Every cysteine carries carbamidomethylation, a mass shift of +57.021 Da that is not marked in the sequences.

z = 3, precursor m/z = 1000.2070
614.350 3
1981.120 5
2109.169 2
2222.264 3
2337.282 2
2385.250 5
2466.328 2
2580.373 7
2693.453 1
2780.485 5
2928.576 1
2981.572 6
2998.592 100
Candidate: AFSLNEDLQPALRPVTLTFRDPELQK
Posterior probability: 90%
PTMs: none; Elemental formula: C135H216N36O41; Theoretical neutral mass: 2997.5924 Da; Precursor mass error: +2.3 ppm; Precursor neutral mass: 2997.599 Da; Order not shown by the fragments: A1-F2, P10-D21, P22-K26
Ions assigned:
- y5, 614.350
- y17, 1981.120
- y18, 2109.169
- y19, 2222.264
- y20, 2337.282
- b21, 2385.250
- y21, 2466.328
- y22, 2580.373
- y23, 2693.453
- y24, 2780.485
- prec, 2998.592

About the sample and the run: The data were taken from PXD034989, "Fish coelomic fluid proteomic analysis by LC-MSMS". Proteins were digested with trypsin. Mass spectrometer: timsTOF Pro.